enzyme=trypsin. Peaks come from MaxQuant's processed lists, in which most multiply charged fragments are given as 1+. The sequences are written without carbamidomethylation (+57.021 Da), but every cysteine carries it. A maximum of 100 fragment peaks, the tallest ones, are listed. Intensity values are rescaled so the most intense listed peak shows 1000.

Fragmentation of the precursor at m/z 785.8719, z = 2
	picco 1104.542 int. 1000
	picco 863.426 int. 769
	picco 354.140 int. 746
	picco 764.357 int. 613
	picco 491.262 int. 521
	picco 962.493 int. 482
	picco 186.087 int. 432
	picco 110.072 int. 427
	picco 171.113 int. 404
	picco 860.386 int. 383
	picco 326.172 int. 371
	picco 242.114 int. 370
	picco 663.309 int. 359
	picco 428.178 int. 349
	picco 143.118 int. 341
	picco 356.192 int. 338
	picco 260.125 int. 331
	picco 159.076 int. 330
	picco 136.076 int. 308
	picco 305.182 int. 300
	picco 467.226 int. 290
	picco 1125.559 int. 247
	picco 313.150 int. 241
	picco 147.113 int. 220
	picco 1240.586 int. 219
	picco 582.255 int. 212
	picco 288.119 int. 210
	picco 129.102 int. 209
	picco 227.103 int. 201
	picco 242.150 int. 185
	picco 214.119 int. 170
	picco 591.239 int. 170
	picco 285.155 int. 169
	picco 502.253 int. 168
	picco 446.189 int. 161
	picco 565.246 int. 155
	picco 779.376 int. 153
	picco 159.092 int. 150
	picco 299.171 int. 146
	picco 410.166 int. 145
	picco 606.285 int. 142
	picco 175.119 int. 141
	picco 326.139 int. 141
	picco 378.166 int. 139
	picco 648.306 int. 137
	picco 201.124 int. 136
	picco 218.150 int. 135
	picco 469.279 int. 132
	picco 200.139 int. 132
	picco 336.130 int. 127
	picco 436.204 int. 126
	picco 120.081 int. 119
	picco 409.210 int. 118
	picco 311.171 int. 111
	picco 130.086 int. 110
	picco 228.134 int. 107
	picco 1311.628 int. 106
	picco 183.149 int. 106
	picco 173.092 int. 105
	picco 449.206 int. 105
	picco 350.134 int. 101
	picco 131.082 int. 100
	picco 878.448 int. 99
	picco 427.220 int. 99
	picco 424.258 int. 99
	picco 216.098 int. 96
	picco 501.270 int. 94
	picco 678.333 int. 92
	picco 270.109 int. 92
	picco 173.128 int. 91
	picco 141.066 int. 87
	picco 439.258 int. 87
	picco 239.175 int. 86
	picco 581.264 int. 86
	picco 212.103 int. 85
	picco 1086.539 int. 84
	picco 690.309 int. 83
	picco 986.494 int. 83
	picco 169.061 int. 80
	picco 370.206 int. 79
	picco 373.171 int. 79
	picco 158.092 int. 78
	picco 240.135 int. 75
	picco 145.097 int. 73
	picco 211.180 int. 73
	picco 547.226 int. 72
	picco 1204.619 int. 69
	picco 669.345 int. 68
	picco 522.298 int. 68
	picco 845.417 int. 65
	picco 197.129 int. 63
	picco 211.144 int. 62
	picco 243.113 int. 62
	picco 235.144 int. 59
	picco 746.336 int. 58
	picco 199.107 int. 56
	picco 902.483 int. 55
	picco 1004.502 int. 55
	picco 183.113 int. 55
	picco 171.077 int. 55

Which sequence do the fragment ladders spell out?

Precursor m/z 785.8719 at 2+ works out to 1569.729 Da neutral mass.

y series, C-terminal residue first, counted from water plus a proton (19.018):
y1 147.113: +128.095 = K
y2 218.150: +71.037 = A
y3 305.182: +87.032 = S
y4 491.262: +186.080 = W
y5 606.285: +115.023 = D
y6 663.309: +57.024 = G
y7 764.357: +101.048 = T
y8 863.426: +99.069 = V
y9 962.493: +99.067 = V
y10 1125.559: +163.066 = Y
y11 1240.586: +115.027 = D
y12 1311.628: +71.042 = A
Last y ion to MH+: 259.11 = possibly C(+57.02) + V, or M + Q

The b series goes from the N-terminus, and its starting value is a proton (1.007):
b2 159.076: +158.069 = possibly A + S, or G + T
b3 260.125: +101.049 = T
b? 446.189: +186.064 = possibly W, or A + D, or E + G

The steps fix (158.069 Da)TADYVVTGDWSAK, where a mass stands for residues that they leave open.

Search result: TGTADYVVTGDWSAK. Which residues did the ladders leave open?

The gap of 158.069 is TG, calculated 158.069.
Calculated mass 1569.731 Da; observed 1569.729 Da.

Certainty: near certain
What each peak is:
* 129.102 = y1-H2O
* 130.086 = y1-NH3
* 131.082 = a2
* 136.076 = immonium Y
* 141.066 = b2-H2O
* 147.113 = y1
* 159.076 = b2
* 159.092 = immonium W
* 200.139 = y2-H2O
* 201.124 = y2-NH3
* 218.150 = y2
* 242.114 = b3-H2O
* 260.125 = b3
* 270.109 = TAD-H2O internal
* 288.119 = TAD internal
* 305.182 = y3
* 313.150 = b4-H2O
* 350.134 = ADY internal
* 373.171 = VTGD internal
* 378.166 = DYV internal
* 428.178 = b5-H2O
* 446.189 = b5
* 449.206 = ADYV internal
* 491.262 = y4
* 591.239 = b6-H2O
* 606.285 = y5
* 663.309 = y6
* 690.309 = b7-H2O
* 764.357 = y7
* 845.417 = y8-H2O
* 863.426 = y8
* 962.493 = y9
* 1125.559 = y10
* 1240.586 = y11
* 1311.628 = y12